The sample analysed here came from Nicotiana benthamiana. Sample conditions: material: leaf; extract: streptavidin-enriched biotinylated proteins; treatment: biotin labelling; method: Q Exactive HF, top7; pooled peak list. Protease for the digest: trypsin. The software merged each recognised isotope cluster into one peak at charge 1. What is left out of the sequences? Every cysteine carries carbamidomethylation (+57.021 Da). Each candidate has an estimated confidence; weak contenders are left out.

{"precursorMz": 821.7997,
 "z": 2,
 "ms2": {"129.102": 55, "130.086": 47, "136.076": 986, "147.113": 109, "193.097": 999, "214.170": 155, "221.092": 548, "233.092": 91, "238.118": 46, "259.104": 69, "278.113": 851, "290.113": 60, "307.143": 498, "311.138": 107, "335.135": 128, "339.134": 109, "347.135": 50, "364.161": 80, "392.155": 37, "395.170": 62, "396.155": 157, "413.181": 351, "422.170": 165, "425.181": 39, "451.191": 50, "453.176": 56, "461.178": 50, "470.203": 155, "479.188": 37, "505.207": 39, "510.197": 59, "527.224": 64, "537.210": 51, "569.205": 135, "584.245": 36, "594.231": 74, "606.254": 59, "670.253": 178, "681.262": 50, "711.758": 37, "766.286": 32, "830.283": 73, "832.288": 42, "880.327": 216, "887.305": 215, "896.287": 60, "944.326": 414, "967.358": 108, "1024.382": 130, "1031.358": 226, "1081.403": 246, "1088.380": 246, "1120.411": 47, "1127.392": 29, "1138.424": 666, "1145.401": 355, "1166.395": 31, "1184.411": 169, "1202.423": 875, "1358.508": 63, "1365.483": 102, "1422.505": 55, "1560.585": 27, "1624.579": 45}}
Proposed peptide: GYGYGGGSGGCTM[+15.9949]DCK
ID confidence: 0.99
Close rivals: none
Mods: oxidation on M13; Elemental formula: C64H95N19O26S3; Calculated mass: 1641.5858 Da; Error: -0.6 ppm; Matched intensity: 82%; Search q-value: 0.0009
Peak identities: a2 = 193.097, immonium Y = 136.076, y12 = 1202.423, b3 = 278.113, y12-64 = 1138.424, b2 = 221.092, y2 = 307.143, y8 = 944.326, y11 = 1145.401, y10 = 1088.380, y11-64 = 1081.403, y9 = 1031.358, y8-64 = 880.327, y7 = 887.305, y5 = 670.253, y12-18 = 1184.411, y3 = 422.170, y4 = 569.205, y10-64 = 1024.382, int. GYGG = 335.135, y1 = 147.113, y9-64 = 967.358, y13 = 1365.483, b7-18 = 594.231, y6 = 830.283, int. GGGS = 259.104, y14-64 = 1358.508, y2-17 = 290.113, y5-64 = 606.254, y1-18 = 129.102, y14 = 1422.505, b6-18 = 537.210, b8-18 = 681.262, y1-17 = 130.086, y4-64 = 505.207, y14^2 = 711.758, y6-64 = 766.286, y11-18 = 1127.392